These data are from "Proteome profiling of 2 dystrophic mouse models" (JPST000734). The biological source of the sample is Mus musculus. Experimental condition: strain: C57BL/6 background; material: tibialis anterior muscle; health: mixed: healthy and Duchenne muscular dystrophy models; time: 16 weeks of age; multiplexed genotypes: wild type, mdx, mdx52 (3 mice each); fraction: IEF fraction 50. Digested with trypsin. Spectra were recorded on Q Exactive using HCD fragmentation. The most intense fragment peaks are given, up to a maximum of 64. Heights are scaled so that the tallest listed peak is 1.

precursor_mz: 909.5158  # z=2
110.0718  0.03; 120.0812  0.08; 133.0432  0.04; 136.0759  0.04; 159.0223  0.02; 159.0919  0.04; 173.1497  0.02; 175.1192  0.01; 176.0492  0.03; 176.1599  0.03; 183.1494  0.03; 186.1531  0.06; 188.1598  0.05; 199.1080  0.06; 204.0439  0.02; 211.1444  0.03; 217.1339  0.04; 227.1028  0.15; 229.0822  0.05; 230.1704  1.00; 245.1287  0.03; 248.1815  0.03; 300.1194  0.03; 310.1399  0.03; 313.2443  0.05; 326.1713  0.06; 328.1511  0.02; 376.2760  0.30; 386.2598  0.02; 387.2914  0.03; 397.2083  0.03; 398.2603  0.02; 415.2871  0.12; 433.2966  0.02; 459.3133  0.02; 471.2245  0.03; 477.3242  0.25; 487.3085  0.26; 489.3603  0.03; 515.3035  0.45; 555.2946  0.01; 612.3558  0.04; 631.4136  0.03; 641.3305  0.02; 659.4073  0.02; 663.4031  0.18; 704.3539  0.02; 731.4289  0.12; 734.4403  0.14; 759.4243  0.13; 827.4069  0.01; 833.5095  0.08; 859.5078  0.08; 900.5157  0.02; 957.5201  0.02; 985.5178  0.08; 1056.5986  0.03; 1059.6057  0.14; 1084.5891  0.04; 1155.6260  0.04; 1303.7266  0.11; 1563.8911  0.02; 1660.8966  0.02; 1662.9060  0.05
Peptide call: (+229.16)-GK(+100.02)PFPEVAWTK(+229.16)
How sure: 90%
Monoisotopic mass: 1817.0129 Da
Share of listed intensity explained: 78%
Backbone bonds with an ion: 8 of 10
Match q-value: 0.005
Measured neutral mass: 1817.017 Da
Residues the ladder does not order: G1-K2, P5-E6
Interpreted peaks: 376.2760 (y1), 477.3242 (y2), 663.4031 (y3), 734.4403 (y4), 833.5095 (y5), 1059.6057 (y7), 1303.7266 (y9), 515.3035 (b2), 612.3558 (b3), 759.4243 (b4), 985.5178 (b6), 1084.5891 (b7), 1155.6260 (b8), 459.3133 (y2-H2O), 487.3085 (a2), 731.4289 (a4), 957.5201 (a6), 1056.5986 (a7), 900.5157 (precursor-H2O(2+)), 199.1080 (internal-PE-CO), 217.1339 (internal-PF-CO), 227.1028 (internal-PE), 245.1287 (internal-PF), 326.1713 (internal-K(+100.02)P), 397.2083 (internal-PEVA), 471.2245 (internal-PFPE), 641.3305 (internal-PFPEVA), 120.0812 (immonium F), 159.0919 (immonium W), 230.1704 (tag ion)